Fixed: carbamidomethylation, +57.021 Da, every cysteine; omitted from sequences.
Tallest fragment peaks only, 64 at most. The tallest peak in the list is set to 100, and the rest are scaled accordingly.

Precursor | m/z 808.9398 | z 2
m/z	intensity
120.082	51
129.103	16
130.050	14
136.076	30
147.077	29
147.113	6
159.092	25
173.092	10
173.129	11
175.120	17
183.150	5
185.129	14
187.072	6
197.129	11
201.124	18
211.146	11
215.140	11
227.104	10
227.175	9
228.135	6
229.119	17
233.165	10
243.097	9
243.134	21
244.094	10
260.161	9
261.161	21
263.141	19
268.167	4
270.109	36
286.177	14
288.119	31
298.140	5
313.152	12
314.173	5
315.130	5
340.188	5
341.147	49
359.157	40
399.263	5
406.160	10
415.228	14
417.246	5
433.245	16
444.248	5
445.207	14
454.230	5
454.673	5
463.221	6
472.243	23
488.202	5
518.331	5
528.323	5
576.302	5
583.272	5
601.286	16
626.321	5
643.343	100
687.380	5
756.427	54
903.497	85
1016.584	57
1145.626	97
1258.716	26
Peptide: ADTAIELFLPELER, almost certain, 99%
Mods: none
Chemical formula: C73H117N17O24
Monoisotopic mass: 1615.8457 Da
Intensity explained: 71%
Backbone bonds with an ion: 10 of 13
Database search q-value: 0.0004
Protein: TOG domain-containing protein (NEMVEDRAFT_v1g168356, A7SAH1)
Residues: 466-479
Observed mass: 1615.865 Da
Order not shown by the fragments: A1-D2, P10-E11, L12-E13
Peak annotations: {"imm(F)": 120.082, "internal TA": 173.092, "y(1)": 175.120, "internal LP-CO": 183.150, "internal AI": 185.129, "b(2)": 187.072, "internal LP": 211.146, "internal IE-CO": 215.140, "internal PE": 227.104, "internal LF-CO": 233.165, "internal IE": 243.134, "internal LF": 261.161, "internal TAI-H2O": 268.167, "b(3)-H2O": 270.109, "internal TAI": 286.177, "b(3)": 288.119, "internal AIE": 314.173, "internal LPE": 340.188, "b(4)-H2O": 341.147, "b(4)": 359.157, "y(3)": 417.246, "a(5)": 444.248, "b(5)-H2O": 454.230, "b(5)": 472.243, "b(6)-H2O": 583.272, "b(6)": 601.286, "y(5)-NH3": 626.321, "y(5)": 643.343, "y(6)": 756.427, "y(7)": 903.497, "y(8)": 1016.584, "y(9)": 1145.626, "y(10)": 1258.716}

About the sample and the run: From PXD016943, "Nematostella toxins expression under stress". The sample is from Nematostella vectensis. The sample: material: whole polyps (3 females pooled); strain: North Carolina population; treatment: control (20 °C, normal conditions). Digestion: trypsin. Run on Q Exactive, fragmented with HCD.